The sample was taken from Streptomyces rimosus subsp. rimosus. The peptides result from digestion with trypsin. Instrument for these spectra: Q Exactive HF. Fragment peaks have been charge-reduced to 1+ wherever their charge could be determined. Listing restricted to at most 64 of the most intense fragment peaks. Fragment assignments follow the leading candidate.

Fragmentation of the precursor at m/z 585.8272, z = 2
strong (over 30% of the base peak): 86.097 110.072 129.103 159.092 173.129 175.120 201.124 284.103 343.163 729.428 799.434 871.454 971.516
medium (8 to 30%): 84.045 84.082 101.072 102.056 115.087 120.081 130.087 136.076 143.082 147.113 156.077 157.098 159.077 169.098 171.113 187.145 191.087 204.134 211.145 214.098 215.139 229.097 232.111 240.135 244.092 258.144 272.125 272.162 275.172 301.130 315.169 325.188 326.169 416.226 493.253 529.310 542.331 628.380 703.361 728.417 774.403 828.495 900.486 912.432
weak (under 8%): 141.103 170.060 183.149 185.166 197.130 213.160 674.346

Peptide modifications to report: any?
No, none to report.

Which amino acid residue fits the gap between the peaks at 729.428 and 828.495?
The interval measures 99.067 and matches valine (V), residue mass 99.068.

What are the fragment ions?
86.097,immonium L/I
129.103,a2
157.098,b2
175.120,y1
244.092,GDA internal
272.125,b3
272.162,AVT internal
315.169,a4
343.163,b4
416.226,y4
529.310,y5
628.380,y6
729.428,y7
828.495,y8

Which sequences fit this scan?
#1 VGDAVTVLPSGR - high